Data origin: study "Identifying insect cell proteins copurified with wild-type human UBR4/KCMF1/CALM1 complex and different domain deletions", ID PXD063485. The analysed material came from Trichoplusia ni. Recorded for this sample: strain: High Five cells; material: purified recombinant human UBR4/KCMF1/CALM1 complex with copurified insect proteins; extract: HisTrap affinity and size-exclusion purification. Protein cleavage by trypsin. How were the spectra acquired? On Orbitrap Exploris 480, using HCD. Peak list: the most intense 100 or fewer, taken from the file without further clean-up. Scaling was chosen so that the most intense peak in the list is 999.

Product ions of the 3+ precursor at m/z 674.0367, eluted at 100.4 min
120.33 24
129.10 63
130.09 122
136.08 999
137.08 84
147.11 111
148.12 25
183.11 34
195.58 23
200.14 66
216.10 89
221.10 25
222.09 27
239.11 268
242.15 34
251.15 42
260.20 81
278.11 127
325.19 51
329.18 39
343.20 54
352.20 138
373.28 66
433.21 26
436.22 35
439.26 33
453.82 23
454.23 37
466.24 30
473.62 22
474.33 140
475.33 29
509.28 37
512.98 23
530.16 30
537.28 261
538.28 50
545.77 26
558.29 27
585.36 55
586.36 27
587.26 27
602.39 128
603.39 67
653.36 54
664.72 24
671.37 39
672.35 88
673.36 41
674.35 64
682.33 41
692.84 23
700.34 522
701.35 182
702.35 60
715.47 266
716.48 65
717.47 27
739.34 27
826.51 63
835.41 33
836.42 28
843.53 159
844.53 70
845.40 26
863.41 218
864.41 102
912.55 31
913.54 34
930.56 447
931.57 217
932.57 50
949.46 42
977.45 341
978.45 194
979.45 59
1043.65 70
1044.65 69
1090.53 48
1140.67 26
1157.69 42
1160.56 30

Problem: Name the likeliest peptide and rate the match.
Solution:
#1 THIGGAYYNLSQLQTLLK [0.99]

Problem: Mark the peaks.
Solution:
immonium Y: 136.08
b7: 700.34
y8: 930.56
b9: 977.45
b2: 239.11
y6: 715.47
b6: 537.28
b8: 863.41
y8 iso1: 931.57
b9 iso1: 978.45
b7 iso1: 701.35
y7: 843.53
y4: 474.33
b3: 352.20
y5: 602.39
int YN: 278.11
y1-NH3: 130.09
y1: 147.11
b8 iso1: 864.41
int SQ: 216.10
a7: 672.35
immonium Y iso1: 137.08
y2: 260.20
y9: 1043.65
y7 iso1: 844.53
y9 iso1: 1044.65
y5 iso1: 603.39
y3: 373.28
y6 iso1: 716.48
y1-H2O: 129.10
y7-NH3: 826.51
b7 iso2: 702.35
b9 iso2: 979.45
y5-NH3: 585.36
int LQT: 343.20
int LQT-H2O: 325.19
b6 iso1: 538.28
y8 iso2: 932.57
b10: 1090.53
y10: 1157.69
int HI: 251.15
a7 iso1: 673.36
b7-H2O: 682.33
int LSQ: 329.18
a6: 509.28
y8-NH3: 913.54
int QL: 242.15
a8: 835.41
y8-H2O: 912.55
b5: 466.24
y4 iso1: 475.33
a8 iso1: 836.42
y5-NH3 iso1: 586.36
b10++: 545.77
b8-H2O: 845.40
b2-H2O: 221.10
y1 iso1: 148.12